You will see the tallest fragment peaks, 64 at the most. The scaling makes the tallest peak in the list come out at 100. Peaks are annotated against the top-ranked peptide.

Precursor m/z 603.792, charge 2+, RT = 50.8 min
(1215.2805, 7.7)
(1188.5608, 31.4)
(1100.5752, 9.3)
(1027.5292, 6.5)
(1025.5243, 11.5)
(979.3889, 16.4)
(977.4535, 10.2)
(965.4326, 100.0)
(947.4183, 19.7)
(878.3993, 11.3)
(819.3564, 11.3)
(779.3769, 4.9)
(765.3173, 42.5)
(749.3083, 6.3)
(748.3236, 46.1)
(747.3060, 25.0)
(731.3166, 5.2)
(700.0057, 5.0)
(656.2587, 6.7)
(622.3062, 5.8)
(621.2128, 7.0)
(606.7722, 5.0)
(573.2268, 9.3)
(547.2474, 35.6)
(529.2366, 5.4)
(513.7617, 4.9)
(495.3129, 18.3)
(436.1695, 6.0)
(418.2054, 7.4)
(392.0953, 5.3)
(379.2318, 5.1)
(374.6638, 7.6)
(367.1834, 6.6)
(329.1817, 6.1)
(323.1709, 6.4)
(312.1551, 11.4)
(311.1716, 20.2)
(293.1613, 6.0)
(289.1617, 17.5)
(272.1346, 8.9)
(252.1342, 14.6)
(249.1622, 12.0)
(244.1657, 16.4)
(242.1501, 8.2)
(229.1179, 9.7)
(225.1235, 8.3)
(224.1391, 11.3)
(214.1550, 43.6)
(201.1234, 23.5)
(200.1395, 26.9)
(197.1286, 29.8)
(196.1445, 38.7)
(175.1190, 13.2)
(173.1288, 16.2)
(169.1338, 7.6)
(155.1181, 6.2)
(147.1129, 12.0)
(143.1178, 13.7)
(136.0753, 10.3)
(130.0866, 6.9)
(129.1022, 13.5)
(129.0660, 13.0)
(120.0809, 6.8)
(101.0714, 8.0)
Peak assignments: 175.1190: y1 +R, 289.1617: y2 +N, 418.2054: y3 +E, 547.2474: y4 +E, 765.3173: y5 +W(+31.99), 878.3993: y6 +I, 965.4326: y7 +S, 242.1501: b2 +QI, 329.1817: b3 +S, 272.1346: y2-NH3, 529.2366: y4-H2O, 747.3060: y5-H2O, 947.4183: y7-H2O, 224.1391: b2-H2O, 225.1235: b2-NH3, 311.1716: b3-H2O, 312.1551: b3-NH3, 101.0714: a1, 214.1550: a2, 173.1288: int IS-CO, 201.1234: int IS
Assignment: QISIW(+31.99)EENR, 0.90
Molecular formula: C51H79N15O19
Backbone bonds with an ion: 7 of 8
Observed mass: 1205.569 Da
Residues whose order the peaks leave open: Q1-I2

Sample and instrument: This sample is of Apis mellifera origin. Crude venom squeezed from glands and reservoirs into water; reduced, alkylated, trypsin-digested, desalted on C18; nano-LC on Acclaim PepMap C18 (123 min gradient) with Q Exactive HF-X, label-free data-dependent acquisition. Conditions of this sample: material: crude venom. Protein digestion was performed with trypsin. The spectra were recorded on Q Exactive HF-X.